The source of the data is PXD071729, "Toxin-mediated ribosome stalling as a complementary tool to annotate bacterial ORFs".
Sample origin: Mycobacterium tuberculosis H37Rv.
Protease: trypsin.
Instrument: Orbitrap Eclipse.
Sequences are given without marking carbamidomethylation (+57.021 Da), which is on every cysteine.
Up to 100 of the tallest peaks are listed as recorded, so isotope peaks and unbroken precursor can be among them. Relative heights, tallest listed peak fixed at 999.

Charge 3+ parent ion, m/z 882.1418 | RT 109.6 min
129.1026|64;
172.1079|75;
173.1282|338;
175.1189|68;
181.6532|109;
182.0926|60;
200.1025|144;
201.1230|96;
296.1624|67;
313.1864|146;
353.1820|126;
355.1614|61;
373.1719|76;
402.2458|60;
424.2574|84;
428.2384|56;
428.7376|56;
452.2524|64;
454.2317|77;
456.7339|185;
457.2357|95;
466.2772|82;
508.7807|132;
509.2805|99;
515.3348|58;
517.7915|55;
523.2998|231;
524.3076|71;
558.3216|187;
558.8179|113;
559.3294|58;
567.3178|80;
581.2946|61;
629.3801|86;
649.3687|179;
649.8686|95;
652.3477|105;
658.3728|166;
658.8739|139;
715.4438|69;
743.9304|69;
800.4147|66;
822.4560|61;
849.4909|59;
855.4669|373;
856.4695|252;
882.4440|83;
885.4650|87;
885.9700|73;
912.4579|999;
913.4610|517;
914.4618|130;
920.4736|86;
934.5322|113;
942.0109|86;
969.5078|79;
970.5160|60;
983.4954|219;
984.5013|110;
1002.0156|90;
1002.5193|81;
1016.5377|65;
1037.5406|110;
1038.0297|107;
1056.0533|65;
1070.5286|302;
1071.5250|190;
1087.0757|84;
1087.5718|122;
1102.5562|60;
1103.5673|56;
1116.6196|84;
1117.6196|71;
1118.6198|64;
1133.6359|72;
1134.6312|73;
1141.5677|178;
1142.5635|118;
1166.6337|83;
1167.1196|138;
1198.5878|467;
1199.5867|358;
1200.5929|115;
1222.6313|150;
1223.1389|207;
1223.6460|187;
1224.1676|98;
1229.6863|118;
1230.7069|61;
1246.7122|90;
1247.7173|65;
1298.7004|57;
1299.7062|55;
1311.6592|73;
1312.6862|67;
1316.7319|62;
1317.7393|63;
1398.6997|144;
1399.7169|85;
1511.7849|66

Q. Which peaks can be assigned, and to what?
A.
  175.1189 y1
  466.2772 y4
  523.2998 y5
  652.3477 y6
  912.4579 y8
  456.7339 y8^2
  983.4954 y9
  1070.5286 y10
  1141.5677 y11
  1198.5878 y12
  1311.6592 y13
  1398.6997 y14
  1511.7849 y15
  1166.6337 y23^2
  200.1025 b2
  313.1864 b3
  517.7915 b10^2
  1133.6359 b11
  567.3178 b11^2
  1246.7122 b12
  182.0926 b2-H2O
  296.1624 b3-NH3
  353.1820 b4-NH3
  452.2524 b5-NH3
  581.2946 b6-NH3
  1016.5377 b10-H2O
  508.7807 b10-H2O^2
  1116.6196 b11-NH3
  558.3216 b11-H2O^2
  1229.6863 b12-NH3
  1316.7319 b13-NH3
  658.3728 b13-H2O^2
  743.9304 b15-NH3^2
  822.4560 b17-H2O^2
  172.1079 a2
  173.1282 internal LS-CO
  201.1230 internal LS
  457.2357 y8^2 M+1
  509.2805 b10-H2O^2 M+1
  524.3076 y5 M+1
  558.8179 b11-H2O^2 M+1
  658.8739 b13-H2O^2 M+1
  913.4610 y8 M+1
  914.4618 y8 M+2
  984.5013 y9 M+1
  1071.5250 y10 M+1
  1117.6196 b11-NH3 M+1
  1118.6198 b11-NH3 M+2
  1134.6312 b11 M+1
  1142.5635 y11 M+1
  1199.5867 y12 M+1
  1200.5929 y12 M+2
  1247.7173 b12 M+1
  1317.7393 b13-NH3 M+1

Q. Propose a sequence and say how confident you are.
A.
  QALGVEVLSHVISIGASAPYEGPPPR (prob. 0.99)

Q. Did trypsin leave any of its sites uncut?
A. No.

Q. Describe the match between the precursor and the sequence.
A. Calculation gives m/z 882.1413, hence an error of +0.6 ppm.